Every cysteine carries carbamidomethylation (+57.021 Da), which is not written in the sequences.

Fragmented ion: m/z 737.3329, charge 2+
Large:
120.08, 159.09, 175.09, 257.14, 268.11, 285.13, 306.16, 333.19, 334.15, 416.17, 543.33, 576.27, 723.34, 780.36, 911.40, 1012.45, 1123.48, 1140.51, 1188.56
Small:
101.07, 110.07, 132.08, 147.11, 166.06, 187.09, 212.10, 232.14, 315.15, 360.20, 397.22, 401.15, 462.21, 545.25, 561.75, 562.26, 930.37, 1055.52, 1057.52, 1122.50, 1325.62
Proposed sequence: FWQTMGFSEQGR
Conf.: near certain
Modifications: none
Error: +0.4 ppm
Bond coverage: 8 of 11
Measured neutral mass: 1472.651 Da
Order not fixed by the main ion series: F1-W2, S8-E9, G11-R12
Fragment matches:
| m/z | ion |
|---|---|
| 232.14 | y2 |
| 360.20 | y3 |
| 576.27 | y5 |
| 723.34 | y6 |
| 780.36 | y7 |
| 911.40 | y8 |
| 1012.45 | y9 |
| 1140.51 | y10 |
| 334.15 | b2 |
| 462.21 | b3 |
| 1122.50 | y10-18 |
| 1123.48 | y10-17 |
| 561.75 | y10-18^2 |
| 545.25 | b4-18 |
| 306.16 | a2 |
| 315.15 | internal WQ |
| 101.07 | immonium Q |
| 120.08 | immonium F |
| 159.09 | immonium W |
| 562.26 | y10-18^2 13C |

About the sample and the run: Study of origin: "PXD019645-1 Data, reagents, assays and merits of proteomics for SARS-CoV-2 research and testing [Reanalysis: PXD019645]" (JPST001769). For digestion, trypsin was used. MS used: Orbitrap Fusion Lumos.